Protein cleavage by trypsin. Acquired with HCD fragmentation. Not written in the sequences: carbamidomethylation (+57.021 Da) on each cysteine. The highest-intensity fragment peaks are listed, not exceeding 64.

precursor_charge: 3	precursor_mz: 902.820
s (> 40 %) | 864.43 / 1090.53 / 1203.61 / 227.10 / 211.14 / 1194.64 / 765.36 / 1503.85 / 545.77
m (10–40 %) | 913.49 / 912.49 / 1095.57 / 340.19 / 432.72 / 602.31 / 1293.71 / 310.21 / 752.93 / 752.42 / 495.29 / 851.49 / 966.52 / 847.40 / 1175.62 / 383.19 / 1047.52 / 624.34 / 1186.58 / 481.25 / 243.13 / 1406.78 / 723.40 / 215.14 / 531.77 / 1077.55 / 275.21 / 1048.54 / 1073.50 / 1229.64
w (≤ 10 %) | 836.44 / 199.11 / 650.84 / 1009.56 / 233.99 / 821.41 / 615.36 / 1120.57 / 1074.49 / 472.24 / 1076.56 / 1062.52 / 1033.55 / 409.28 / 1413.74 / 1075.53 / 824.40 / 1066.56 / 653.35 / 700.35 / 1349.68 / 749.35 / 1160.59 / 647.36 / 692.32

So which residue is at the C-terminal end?
K = lysine.

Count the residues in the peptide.
Number of residues: 23.

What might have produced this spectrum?
[+43.0058]-GHRIEEVPELPLVVEDKVEGYKK [firm, 99%]

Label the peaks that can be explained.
[(199.11, "PE-CO internal"), (211.14, "LP internal"), (215.14, "IE-CO internal"), (227.10, "PE internal"), (243.13, "IE internal"), (275.21, "y(2)"), (310.21, "PLV internal"), (340.19, "PEL internal"), (383.19, "b(6)^2"), (409.28, "PLVV internal"), (432.72, "b(7)^2"), (472.24, "b(8)-H2O^2"), (481.25, "b(8)^2"), (495.29, "y(4)"), (545.77, "b(9)^2"), (602.31, "b(10)^2"), (624.34, "y(5)"), (647.36, "y(11)^2"), (650.84, "b(11)^2"), (723.40, "y(6)"), (752.42, "y(13)^2"), (752.93, "y(13)^2 M+1"), (765.36, "b(6)"), (847.40, "b(7)-NH3"), (851.49, "y(7)"), (864.43, "b(7)"), (913.49, "y(16)-NH3^2"), (966.52, "y(8)"), (1033.55, "b(18)-NH3^2"), (1073.50, "b(9)-NH3"), (1077.55, "y(9)-H2O"), (1090.53, "b(9)"), (1095.57, "y(9)"), (1175.62, "a(10)"), (1186.58, "b(10)-NH3"), (1194.64, "y(10)"), (1203.61, "b(10)"), (1293.71, "y(11)"), (1406.78, "y(12)"), (1413.74, "b(12)"), (1503.85, "y(13)")]